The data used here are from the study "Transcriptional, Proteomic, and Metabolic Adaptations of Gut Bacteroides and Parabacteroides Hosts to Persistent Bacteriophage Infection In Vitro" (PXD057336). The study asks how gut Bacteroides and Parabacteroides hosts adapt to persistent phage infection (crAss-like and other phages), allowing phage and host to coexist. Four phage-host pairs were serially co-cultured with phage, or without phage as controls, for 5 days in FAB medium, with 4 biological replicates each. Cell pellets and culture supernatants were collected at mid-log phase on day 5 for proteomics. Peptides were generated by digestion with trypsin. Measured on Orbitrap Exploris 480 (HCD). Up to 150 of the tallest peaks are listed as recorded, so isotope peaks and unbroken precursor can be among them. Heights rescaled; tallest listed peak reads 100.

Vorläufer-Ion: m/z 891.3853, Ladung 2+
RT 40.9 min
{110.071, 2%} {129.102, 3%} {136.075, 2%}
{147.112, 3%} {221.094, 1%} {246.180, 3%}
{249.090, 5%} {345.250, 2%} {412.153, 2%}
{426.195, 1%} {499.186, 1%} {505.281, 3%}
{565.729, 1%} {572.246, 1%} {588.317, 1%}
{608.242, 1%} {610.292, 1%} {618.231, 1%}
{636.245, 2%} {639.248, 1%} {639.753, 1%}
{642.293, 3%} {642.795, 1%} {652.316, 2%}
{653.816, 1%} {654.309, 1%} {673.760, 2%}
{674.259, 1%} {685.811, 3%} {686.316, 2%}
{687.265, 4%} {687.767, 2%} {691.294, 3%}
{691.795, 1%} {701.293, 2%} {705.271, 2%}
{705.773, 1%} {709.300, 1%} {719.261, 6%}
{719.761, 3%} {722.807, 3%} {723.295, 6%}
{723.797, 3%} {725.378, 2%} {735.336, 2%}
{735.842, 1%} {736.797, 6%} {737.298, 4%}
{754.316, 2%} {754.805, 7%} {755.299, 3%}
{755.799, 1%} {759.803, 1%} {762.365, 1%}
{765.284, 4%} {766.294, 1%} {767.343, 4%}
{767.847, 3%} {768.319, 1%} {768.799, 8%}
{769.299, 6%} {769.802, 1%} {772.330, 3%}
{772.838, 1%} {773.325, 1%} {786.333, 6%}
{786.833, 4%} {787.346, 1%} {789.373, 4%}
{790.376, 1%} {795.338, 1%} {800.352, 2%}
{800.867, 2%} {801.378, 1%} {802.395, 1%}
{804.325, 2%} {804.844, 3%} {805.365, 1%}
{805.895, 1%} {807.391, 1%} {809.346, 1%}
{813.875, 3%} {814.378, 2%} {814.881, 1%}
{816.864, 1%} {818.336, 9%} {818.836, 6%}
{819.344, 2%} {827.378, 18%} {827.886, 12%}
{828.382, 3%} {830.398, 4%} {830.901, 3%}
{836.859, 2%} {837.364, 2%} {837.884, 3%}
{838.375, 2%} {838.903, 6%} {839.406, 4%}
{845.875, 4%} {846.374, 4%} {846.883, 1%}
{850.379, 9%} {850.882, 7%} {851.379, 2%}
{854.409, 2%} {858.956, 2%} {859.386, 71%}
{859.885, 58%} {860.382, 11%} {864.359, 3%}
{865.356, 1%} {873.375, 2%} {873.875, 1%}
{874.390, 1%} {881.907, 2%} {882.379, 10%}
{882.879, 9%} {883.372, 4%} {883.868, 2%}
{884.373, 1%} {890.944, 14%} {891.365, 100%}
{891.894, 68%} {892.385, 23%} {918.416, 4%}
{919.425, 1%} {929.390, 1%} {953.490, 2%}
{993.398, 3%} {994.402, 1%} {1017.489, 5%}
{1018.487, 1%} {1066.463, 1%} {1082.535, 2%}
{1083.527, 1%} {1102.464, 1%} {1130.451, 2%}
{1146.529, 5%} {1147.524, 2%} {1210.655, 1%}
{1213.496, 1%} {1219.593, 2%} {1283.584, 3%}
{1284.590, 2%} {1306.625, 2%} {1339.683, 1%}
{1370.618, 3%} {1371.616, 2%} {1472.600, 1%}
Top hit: M[Oxidation]TYSHEVEHM[Oxidation]C[Carbamidomethyl]VVK
Match confidence: 0.99
Mass error: -1.2 ppm | Cleavages seen: 12 of 13 | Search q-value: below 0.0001 | Order taken from the database: M1-T2
Peaks accounted for:
y1	147.112
y2	246.180
y3	345.250
y4	505.281
y5	652.316
y6	789.373
y7	918.416
y8	1017.489
y9	1146.529
y10	1283.584
y10 2+	642.293
y11	1370.618
y11 2+	685.811
y12 2+	767.343
b2	249.090
b3	412.153
b4	499.186
b5	636.245
b6	765.284
b7	864.359
b8	993.398
b9	1130.451
b9 2+	565.729
b10 2+	639.248
b11 2+	719.261
b12 2+	768.799
b13 2+	818.336
y1-H2O	129.102
y5-CH4SO	588.317
y6-CH4SO	725.378
y8-CH4SO	953.490
y9-CH4SO	1082.535
y10-CH4SO	1219.593
y11-CH4SO	1306.625
y11-CH4SO 2+	653.816
y13-NH3 2+	809.346
b5-CH4SO	572.246
b5-H2O	618.231
b6-CH4SO	701.293
b7-CH4SO	800.352
b9-CH4SO	1066.463
b10-CH4SO	1213.496
b12-CH4SO	1472.600
a2	221.094
a9	1102.464
precursor-CH4SO 2+	859.386
precursor-H2O 2+	882.379
imm(H)	110.071
imm(Y)	136.075
b10 2+ isotope	639.753
y10 2+ isotope	642.795
y11 2+ isotope	686.316
b11 2+ isotope	719.761
b6 isotope	766.294
y12 2+ isotope	767.847
b12 2+ isotope	769.299
b12 2+ 2nd isotope	769.802
y6 isotope	790.376
b13 2+ isotope	818.836
b13 2+ 2nd isotope	819.344
precursor-CH4SO 2+ isotope	859.885
precursor-CH4SO 2+ 2nd isotope	860.382
b7 isotope	865.356
precursor-H2O 2+ isotope	882.879
y7 isotope	919.425
b8 isotope	994.402
y8 isotope	1018.487
y9 isotope	1147.524
y10 isotope	1284.590
y11 isotope	1371.616